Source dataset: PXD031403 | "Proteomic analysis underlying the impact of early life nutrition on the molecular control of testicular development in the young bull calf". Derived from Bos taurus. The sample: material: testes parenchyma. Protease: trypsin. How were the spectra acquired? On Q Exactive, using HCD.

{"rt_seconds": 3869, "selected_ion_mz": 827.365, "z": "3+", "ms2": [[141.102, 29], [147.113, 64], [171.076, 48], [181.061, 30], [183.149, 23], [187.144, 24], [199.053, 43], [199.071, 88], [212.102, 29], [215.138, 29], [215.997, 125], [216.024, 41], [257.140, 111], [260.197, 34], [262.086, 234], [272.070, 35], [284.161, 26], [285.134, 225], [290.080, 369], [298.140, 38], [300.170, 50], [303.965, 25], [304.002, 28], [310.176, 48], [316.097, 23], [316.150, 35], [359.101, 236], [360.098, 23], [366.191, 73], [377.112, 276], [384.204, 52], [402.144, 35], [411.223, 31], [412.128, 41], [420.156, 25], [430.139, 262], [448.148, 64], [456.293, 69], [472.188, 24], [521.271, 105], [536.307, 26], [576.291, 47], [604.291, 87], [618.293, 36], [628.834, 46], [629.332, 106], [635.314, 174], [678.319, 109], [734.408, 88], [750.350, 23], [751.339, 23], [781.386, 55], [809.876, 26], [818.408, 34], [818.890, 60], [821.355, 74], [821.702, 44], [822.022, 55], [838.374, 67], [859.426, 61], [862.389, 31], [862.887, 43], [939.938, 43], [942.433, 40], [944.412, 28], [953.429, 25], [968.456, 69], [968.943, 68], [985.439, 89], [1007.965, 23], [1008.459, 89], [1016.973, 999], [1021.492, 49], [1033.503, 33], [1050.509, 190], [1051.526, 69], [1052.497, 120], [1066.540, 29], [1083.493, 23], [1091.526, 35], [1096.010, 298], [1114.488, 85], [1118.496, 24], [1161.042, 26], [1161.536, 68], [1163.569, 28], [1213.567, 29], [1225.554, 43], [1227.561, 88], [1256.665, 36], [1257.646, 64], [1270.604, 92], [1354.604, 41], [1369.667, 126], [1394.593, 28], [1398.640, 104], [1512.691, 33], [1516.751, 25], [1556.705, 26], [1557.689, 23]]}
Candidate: C[Carbamidomethyl]ESAPGC[Carbamidomethyl]GVWQ[Deamidated]RPMIDNPNYK 50%
Observed mass: 2479.073 Da
Explained peaks: 147.113 y1 | 212.102 internal-NP | 262.086 a2 | 272.070 b2-H2O | 290.080 b2 | 310.176 y2 | 359.101 b3-H2O | 377.112 b3 | 420.156 a4 | 430.139 b4-H2O | 448.148 b4 | 521.271 y4 | 618.293 y5-NH3 | 635.314 y5 | 750.350 y6 | 821.355 p-H2O+++ | 821.702 p-NH3+++ | 939.938 y15++ | 968.456 y16++ | 1007.965 y17-H2O++ | 1008.459 y17-NH3++ | 1016.973 y17++ | 1052.497 y18++ | 1091.526 y9 | 1096.010 y19++